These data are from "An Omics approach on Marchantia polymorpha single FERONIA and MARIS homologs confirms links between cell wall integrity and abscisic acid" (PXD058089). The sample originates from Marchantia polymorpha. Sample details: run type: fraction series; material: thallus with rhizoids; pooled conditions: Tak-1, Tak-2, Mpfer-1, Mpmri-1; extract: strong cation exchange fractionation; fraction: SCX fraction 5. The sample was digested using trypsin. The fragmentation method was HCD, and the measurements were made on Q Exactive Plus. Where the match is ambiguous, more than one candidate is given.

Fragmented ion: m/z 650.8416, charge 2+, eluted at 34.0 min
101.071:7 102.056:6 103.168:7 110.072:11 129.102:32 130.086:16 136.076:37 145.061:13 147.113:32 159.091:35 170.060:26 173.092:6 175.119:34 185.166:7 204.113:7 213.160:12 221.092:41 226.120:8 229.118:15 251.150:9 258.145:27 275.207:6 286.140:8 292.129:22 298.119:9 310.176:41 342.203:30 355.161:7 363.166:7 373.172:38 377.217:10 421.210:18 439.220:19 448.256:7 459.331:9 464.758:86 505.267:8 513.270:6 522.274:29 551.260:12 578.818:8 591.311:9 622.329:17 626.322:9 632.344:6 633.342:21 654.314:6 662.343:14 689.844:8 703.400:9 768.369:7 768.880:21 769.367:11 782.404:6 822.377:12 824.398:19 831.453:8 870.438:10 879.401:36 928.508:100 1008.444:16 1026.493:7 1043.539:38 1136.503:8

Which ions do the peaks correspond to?
* 101.071 = imm(Q)
* 102.056 = imm(E)
* 129.102 = y1-H2O
* 130.086 = y1-NH3
* 145.061 = b2
* 147.113 = y1
* 258.145 = b3
* 275.207 = y2
* 286.140 = int GID
* 355.161 = b4-H2O
* 373.172 = b4
* 459.331 = y4
* 464.758 = y8^2
* 513.270 = y9-H2O^2
* 522.274 = y9^2
* 578.818 = y10^2
* 654.314 = int PQEDAL
* 703.400 = y6
* 831.453 = y7
* 928.508 = y8
* 1043.539 = y9

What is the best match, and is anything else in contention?
SGIDPQEDALKK, probability 0.99
Probable second peptide in the scan: YGAEGC(+57.02)ADVTTR, 2+, precursor 650.29. Ions: y1 175.119, b2 221.092, b3 292.129, y3 377.217, y5 591.311, y7 822.377, y8 879.401, y9 1008.444, y11 1136.503